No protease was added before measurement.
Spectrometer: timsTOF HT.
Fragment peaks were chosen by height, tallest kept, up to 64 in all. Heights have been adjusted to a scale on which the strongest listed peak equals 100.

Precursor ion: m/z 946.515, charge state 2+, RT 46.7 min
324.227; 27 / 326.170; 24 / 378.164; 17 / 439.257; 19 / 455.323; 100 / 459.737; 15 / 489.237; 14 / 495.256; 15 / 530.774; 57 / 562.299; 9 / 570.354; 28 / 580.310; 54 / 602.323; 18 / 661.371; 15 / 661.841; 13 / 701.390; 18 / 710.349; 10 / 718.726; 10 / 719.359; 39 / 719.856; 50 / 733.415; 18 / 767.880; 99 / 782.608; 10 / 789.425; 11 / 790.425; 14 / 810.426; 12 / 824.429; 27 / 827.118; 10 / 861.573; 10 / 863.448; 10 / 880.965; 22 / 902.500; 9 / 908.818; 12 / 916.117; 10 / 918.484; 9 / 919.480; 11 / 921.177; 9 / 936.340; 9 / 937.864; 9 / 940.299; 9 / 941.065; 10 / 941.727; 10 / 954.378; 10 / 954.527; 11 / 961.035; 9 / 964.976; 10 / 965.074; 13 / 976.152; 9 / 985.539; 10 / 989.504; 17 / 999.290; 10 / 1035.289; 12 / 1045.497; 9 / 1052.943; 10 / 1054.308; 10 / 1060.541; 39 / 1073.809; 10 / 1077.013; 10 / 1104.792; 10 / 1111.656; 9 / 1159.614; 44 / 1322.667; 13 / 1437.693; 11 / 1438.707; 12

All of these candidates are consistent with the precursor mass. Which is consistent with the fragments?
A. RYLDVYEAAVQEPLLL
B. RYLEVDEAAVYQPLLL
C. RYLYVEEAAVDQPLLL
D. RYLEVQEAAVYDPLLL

D.

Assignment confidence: 99%
Fragment matches: 455.32 is y4 | 767.88 is b13(2+) | 530.77 is b9(2+) | 580.31 is b10(2+) | 719.86 is b12(2+)+i | 1159.61 is b10 | 1060.54 is b9 | 719.36 is b12(2+) | 570.35 is y5 | 824.43 is b14(2+) | 324.23 is PLL internal | 326.17 is DPL internal | 880.97 is b15(2+) | 439.26 is DPLL internal | 733.42 is y6 | 989.50 is b8 | 378.16 is VYD internal | 495.26 is b8(2+) | 661.37 is b5 | 489.24 is YDPL internal | 1322.67 is b11 | 661.84 is b11(2+) | 1438.71 is b12+i | 789.43 is b6 | 1437.69 is b12 | 710.35 is b12-H2O(2+) | 562.30 is b4